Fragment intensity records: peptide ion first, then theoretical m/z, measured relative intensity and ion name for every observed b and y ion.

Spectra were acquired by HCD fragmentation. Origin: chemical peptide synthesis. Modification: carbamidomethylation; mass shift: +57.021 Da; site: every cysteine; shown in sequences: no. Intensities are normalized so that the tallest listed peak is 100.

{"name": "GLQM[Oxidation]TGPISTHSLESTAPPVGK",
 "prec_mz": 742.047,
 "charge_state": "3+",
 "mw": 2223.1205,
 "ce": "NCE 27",
 "moz": [147.113,171.113,204.134,299.171,400.255,446.207,497.308,547.254,568.345,604.276,611.825,662.349,669.393,705.865,734.859,756.425,810.933,814.413,839.444,885.468,889.968,963.485,1027.515,1085.584,1222.643,1410.722],
 "rel": [5,24,8,30,5,22,69,12,11,5,10,12,5,56,2,19,46,7,99,20,88,100,21,13,3,2],
 "ann": ["y1","b2","y2","b3","y4","b4","y5","b5","y6","b6","y12^2","y13^2","y7","y14^2","b14^2","y8","y16^2","b8","y17^2","y9","y18^2","y19^2","y20^2","y11","y12","y14"]}

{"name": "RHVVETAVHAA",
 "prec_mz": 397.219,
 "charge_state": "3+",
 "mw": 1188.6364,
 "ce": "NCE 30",
 "moz": [147.587,161.092,197.121,246.656,294.167,298.151,311.177,361.701,393.236,397.219,468.257,492.304,569.304,621.347,698.347,722.394,793.432,797.415,892.500],
 "rel": [9,7,24,14,87,60,15,15,100,32,14,19,20,9,17,4,15,3,5],
 "ann": ["b2^2","y2","b3^2","b4^2","b2","y3","b5^2","b6^2","b3","y4","y5","b4","y6","b5","y7","b6","b7","y8","b8"]}

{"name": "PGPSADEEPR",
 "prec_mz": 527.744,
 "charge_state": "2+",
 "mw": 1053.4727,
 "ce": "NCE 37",
 "moz": [155.081,175.119,252.134,272.172,339.166,401.214,410.203,450.707,479.217,525.230,530.257,645.284,716.321,783.316,803.353,900.406,957.427],
 "rel": [41,11,2,100,3,14,2,42,6,5,55,39,52,2,98,36,89],
 "ann": ["b2","y1","b3","y2","b4","y3","b5","y8^2","y9^2","b6","y4","y5","y6","b8","y7","y8","y9"]}

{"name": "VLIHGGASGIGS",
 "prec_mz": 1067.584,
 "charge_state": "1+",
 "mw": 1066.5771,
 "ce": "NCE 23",
 "moz": [463.303,520.324,577.346,605.289,648.383,735.415,742.348,792.436,855.432,905.520,962.542,968.516],
 "rel": [34,17,10,16,33,25,52,22,21,100,33,2],
 "ann": ["b4","b5","b6","y8","b7","b8","y9","b9","y10","b10","b11","y11"]}

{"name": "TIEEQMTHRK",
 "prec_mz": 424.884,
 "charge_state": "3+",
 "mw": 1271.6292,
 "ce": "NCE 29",
 "moz": [147.113,215.139,303.214,336.684,344.182,400.713,440.273,465.235,529.756,541.320,586.298,672.361,800.420,929.462],
 "rel": [9,21,12,3,1,17,20,20,100,37,18,30,20,6],
 "ann": ["y1","b2","y2","y5^2","b3","y6^2","y3","y7^2","y8^2","y4","y9^2","y5","y6","y7"]}